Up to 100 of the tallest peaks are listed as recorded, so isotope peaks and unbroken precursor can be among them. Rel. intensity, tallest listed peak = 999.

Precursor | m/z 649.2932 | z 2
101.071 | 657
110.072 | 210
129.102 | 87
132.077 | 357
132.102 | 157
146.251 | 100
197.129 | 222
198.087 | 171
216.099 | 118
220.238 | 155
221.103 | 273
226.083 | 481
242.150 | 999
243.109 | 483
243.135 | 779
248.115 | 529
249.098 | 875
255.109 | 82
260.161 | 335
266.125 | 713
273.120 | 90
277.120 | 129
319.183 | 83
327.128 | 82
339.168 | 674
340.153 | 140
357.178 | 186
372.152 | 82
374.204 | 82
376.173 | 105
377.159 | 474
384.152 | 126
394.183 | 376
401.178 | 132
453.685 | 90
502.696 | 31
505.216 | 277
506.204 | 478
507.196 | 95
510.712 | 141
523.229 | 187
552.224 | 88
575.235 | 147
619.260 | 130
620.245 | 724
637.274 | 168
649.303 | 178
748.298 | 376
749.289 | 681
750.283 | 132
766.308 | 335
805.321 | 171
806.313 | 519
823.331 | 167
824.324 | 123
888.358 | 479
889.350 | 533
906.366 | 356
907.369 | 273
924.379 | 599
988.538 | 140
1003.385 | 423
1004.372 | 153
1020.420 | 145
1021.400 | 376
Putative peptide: QHQENEGTNQL (0.99)
Modified residues: none
Molecular formula: C51H80N18O22
Matched intensity: 73%
Backbone bonds with an ion: 9 of 10
Protein's organism: Homo sapiens
Precursor neutral mass: 1296.572 Da
Fragment annotation: 242.150 y2-H2O | 249.098 b2-NH3 | 243.135 y2-NH3 | 620.245 b5-NH3 | 266.125 b2 | 749.289 b6-NH3 | 101.071 a1 | 924.379 b8 | 248.115 b2-H2O | 806.313 b7-NH3 | 243.109 int(NQ) | 506.204 b4-NH3 | 377.159 b3-NH3 | 394.183 b3 | 748.298 b6-H2O | 1021.400 b9-NH3 | 906.366 b8-H2O | 260.161 y2 | 766.308 b6 | 505.216 b4-H2O | 907.369 b8-H2O isotope | 110.072 imm. H | 523.229 b4 | 357.178 y3-NH3 | 198.087 int(TN-H2O) | 805.321 b7-H2O | 637.274 b5 | 823.331 b7 | 132.102 y1 | 575.235 b10-NH3++ | 1020.420 b9-H2O | 510.712 b9-H2O++ | 401.178 int(GTNQ) | 619.260 b5-H2O | 216.099 int(TN) | 376.173 b3-H2O | 273.120 int(GTN) | 453.685 b8-H2O++ | 255.109 int(GTN-H2O) | 374.204 y3 | 372.152 int(QEN)

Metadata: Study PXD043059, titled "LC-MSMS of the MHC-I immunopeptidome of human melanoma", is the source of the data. The origin of the sample is Homo sapiens. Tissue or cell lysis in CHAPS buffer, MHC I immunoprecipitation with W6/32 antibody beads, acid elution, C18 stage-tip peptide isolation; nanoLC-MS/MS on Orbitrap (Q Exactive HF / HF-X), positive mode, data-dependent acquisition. Recorded for this sample: extract: MHC class I immunoprecipitated peptides. The peptides went into the measurement without being digested by a protease.